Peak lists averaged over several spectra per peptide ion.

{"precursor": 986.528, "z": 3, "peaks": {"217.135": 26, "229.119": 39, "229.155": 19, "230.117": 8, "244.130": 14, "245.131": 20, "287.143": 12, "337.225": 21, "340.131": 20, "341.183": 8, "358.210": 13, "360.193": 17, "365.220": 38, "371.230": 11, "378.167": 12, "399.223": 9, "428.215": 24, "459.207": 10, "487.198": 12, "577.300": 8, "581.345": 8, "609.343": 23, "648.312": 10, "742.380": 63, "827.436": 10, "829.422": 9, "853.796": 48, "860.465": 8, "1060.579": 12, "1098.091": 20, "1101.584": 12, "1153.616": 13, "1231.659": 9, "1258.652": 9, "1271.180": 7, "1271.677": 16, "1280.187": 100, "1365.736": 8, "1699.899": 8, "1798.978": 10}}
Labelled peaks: 358.21 y3 +PNK | 244.13 y4++ +E | 829.42 y7 +GRE | 1798.98 y16 | 1060.58 y19++ +AHI | 1153.62 y21++ +AD | 1231.66 y23++ +GV | 1280.19 y24++ +P | 229.12 b2 +DI | 399.22 b4 +GL | 341.18 y3-NH3 | 1271.18 y24-H2O++ | 1271.68 y24-NH3++ | 371.23 a4
Interpretation: DIGLPGVADAHIVLTNLTSQIGREEPNK - 0.90
Chemical formula: C128H213N37O43 | Protein: Uncharacterized lipoprotein YceB (yceB, P0AB26) | Species: Escherichia coli

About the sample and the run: Sample organism: Escherichia coli. MS2 fragmentation method: HCD.